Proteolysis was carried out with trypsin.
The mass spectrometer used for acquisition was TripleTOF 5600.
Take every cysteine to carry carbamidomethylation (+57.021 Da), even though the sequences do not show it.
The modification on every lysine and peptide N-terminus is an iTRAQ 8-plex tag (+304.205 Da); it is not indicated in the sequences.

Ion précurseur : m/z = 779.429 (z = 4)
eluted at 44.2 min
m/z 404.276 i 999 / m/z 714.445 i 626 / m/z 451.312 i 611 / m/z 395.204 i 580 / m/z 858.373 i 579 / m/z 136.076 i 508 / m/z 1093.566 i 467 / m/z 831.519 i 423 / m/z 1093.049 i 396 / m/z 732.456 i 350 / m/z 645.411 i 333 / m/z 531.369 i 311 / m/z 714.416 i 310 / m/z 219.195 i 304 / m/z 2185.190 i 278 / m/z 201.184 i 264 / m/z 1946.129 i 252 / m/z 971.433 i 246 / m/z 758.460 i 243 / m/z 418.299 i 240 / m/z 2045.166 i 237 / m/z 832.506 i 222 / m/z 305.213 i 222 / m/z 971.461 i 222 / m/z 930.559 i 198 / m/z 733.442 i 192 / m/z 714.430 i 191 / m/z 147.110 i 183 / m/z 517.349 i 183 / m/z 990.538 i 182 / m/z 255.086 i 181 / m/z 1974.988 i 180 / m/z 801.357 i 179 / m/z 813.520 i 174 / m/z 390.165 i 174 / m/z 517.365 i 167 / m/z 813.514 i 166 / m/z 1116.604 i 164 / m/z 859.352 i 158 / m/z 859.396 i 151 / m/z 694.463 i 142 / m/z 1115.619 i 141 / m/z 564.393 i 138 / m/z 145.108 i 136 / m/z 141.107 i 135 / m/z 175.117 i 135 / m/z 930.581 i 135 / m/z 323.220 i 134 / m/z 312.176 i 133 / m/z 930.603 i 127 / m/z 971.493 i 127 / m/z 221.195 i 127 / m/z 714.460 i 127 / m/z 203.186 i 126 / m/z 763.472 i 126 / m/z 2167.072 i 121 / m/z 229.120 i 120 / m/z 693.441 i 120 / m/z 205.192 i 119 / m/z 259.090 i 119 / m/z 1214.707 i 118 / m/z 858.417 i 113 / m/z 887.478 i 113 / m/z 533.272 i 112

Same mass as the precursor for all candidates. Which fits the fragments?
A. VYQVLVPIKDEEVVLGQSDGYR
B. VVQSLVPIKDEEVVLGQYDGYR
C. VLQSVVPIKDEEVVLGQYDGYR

Candidate C.

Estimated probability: 99%
What each peak is: b1 (404.276) | b4-H2O (714.445) | y3 (395.204) | y7 (858.373) | immonium Y (136.076) | b5 (831.519) | b4 (732.456) | b12 (1946.129) | intact tag (305.213) | y8 (971.461) | y14 (1974.988) | y6 (801.357) | b2 (517.365) | b5-H2O (813.514) | y1 (175.117) | b6 (930.603)